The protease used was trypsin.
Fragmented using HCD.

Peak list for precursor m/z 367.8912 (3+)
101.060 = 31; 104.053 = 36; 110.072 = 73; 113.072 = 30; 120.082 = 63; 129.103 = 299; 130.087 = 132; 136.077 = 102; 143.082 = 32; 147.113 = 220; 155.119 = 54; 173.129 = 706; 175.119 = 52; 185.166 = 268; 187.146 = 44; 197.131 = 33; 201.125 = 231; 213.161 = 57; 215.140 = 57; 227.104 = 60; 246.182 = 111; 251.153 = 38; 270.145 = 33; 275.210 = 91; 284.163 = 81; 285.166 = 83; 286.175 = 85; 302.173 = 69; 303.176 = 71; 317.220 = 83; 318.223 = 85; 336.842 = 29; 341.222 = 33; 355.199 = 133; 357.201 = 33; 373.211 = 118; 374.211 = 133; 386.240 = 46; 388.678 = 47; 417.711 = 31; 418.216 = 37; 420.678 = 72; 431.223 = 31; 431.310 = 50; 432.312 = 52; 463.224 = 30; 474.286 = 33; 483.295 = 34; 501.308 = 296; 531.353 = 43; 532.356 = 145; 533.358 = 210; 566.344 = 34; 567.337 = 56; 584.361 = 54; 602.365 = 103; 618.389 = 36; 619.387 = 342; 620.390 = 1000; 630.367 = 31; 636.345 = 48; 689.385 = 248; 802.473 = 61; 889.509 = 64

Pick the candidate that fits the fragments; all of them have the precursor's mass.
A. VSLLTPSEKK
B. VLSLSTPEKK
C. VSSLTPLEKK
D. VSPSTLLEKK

B, VLSLSTPEKK.

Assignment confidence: 0.99
Peak assignments:
- y1-H2O+, 129.103
- y1-NH3+, 130.087
- y1+, 147.113
- a2+, 185.166
- b2+, 213.161
- y4++, 251.153
- y2+, 275.210
- internal-LST-H2O, 284.163
- internal-LST, 302.173
- internal-PEK, 355.199
- y3-H2O+, 386.240
- y4-H2O+, 483.295
- y4+, 501.308
- y5+, 602.365
- y6+, 689.385
- y7+, 802.473
- y8+, 889.509